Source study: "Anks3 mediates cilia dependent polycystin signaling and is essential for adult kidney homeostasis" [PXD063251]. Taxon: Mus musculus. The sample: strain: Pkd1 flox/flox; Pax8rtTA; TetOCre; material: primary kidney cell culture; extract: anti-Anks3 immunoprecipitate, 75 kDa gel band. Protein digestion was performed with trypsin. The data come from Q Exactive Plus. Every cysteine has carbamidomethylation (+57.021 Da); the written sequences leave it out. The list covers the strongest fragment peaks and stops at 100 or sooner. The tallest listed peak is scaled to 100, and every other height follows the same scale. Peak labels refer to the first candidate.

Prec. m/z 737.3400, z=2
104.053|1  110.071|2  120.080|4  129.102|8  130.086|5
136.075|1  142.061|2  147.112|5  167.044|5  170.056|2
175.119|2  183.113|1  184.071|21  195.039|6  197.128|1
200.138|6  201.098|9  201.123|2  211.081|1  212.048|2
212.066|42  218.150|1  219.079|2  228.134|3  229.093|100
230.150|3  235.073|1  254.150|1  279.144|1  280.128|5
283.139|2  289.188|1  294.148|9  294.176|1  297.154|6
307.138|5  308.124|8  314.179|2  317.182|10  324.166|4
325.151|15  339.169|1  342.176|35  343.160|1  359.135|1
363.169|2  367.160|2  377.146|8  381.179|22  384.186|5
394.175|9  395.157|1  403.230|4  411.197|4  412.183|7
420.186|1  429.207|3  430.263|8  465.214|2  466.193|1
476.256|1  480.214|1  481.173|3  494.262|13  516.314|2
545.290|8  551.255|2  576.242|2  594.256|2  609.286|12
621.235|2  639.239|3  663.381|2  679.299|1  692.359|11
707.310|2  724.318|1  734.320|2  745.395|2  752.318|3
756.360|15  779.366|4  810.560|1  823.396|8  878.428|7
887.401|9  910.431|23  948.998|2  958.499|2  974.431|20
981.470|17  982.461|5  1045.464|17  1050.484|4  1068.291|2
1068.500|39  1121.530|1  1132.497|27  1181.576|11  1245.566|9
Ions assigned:
mz,ion
147.112,y1+ +K
294.148,y2+ +M(+15.99)
381.179,y3+ +S
494.262,y4+ +L
609.286,y5+ +D
756.360,y6+ +F
887.401,y7+ +M
974.431,y8+ +S
1045.464,y9+ +A
1132.497,y10+ +S
229.093,b2+ +NN
342.176,b3+ +L
429.207,b4+ +S
129.102,y1-H2O+
130.086,y1-NH3+
230.150,y2-CH4SO+
317.182,y3-CH4SO+
363.169,y3-H2O+
430.263,y4-CH4SO+
476.256,y4-H2O+
545.290,y5-CH4SO+
692.359,y6-CH4SO+
823.396,y7-CH4SO+
910.431,y8-CH4SO+
981.470,y9-CH4SO+
1068.500,y10-CH4SO+
1181.576,y11-CH4SO+
211.081,b2-H2O+
212.066,b2-NH3+
324.166,b3-H2O+
325.151,b3-NH3+
411.197,b4-H2O+
412.183,b4-NH3+
201.098,a2+
314.179,a3+
183.113,internal-LS-H2O
200.138,internal-NL-CO
201.123,internal-LS
219.079,internal-SM
228.134,internal-NL
235.073,internal-SM(+15.99)
377.146,internal-SASM
481.173,internal-SMFD
104.053,imm. M
120.080,imm. F
Best match: NNLSASMFDLSM(+15.99)K
Confidence: very strong
Modified residues: oxidation on M12
Precursor mass error: +1.0 ppm
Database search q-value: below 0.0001
Protein: Rab11 family-interacting protein 5 (Rab11fip5, Q8R361)
Organism: Mus musculus
Precursor neutral mass: 1472.665 Da